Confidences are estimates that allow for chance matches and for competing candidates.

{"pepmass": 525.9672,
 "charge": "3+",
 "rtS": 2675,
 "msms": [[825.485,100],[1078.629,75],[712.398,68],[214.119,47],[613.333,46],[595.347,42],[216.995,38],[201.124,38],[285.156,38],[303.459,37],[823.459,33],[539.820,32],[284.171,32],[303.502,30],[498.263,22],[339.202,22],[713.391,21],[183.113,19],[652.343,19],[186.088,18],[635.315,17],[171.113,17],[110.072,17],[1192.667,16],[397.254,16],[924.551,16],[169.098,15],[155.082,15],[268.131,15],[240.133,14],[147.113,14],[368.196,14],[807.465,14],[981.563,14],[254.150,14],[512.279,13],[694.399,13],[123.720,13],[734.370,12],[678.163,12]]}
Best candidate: VNAVNPGVIVTDIHK
How sure: 0.99
Mods: none; Formula: C70H118N20O21; Calculated monoisotopic mass: 1574.8780 Da; Mass error: +1.1 ppm; Intensity explained: 74%; Bonds covered: 13 of 14; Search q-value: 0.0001; Protein match: LD44221p (CG11005, Q8SX57); Location: 180-194; Precursor neutral mass: 1574.880 Da
Interpreted peaks: 110.072 -> H immonium, 147.113 -> y1, 155.082 -> int. PG, 171.113 -> int. AV, 183.113 -> int. VT-18, 186.088 -> int. NA, 201.124 -> int. VT, 214.119 -> b2, 254.150 -> int. PGV, 268.131 -> b3-17, 284.171 -> y2, 285.156 -> b3, 368.196 -> int. VNPG, 397.254 -> y3, 498.263 -> b5, 512.279 -> y4, 539.820 -> y10^2+, 613.333 -> y5, 635.315 -> b7-17, 652.343 -> b7, 694.399 -> y6-18, 712.398 -> y6, 734.370 -> b8-17, 807.465 -> y7-18, 825.485 -> y7, 924.551 -> y8, 981.563 -> y9, 1078.629 -> y10, 1192.667 -> y11

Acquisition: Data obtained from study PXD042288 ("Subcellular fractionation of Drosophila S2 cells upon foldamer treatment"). Organism of origin: Drosophila melanogaster. Proteolytic enzyme: trypsin. MS instrument: Q Exactive HF | fragmentation: HCD.